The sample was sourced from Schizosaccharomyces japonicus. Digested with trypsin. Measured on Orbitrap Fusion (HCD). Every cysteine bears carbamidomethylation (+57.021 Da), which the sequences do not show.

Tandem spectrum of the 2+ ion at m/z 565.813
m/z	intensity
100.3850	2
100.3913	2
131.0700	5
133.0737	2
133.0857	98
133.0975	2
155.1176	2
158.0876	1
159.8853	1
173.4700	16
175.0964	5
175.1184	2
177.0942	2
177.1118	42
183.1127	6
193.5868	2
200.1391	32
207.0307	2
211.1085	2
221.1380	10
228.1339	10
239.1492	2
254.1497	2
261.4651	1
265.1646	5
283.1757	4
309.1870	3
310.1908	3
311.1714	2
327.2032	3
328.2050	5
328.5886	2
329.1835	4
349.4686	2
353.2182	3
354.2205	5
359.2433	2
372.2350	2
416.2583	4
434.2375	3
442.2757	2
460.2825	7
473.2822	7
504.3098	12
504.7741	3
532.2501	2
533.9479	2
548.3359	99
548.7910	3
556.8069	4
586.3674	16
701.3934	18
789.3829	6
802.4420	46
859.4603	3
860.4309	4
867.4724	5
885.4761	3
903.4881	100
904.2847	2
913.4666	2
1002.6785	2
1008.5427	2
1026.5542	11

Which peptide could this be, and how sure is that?
NLTTDINAIR
ID confidence: 99%
Not ruled out: none found

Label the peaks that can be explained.
175.12 -> y1; 200.14 -> a2; 211.11 -> b2-NH3; 228.13 -> b2; 311.17 -> b3-H2O; 329.18 -> b3; 359.24 -> y3; 473.28 -> y4; 556.81 -> prec-H2O++; 586.37 -> y5; 701.39 -> y6; 802.44 -> y7; 885.48 -> y8-H2O; 903.49 -> y8

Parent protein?
RNA-binding protein (slr1, B6JXA2), residues 316 to 325.

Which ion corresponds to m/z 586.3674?
m/z 586.3674 represents y5, namely the last 5 residues (INAIR), charge 1+.

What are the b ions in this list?
b2 and b3.

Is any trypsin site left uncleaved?
Count: 0.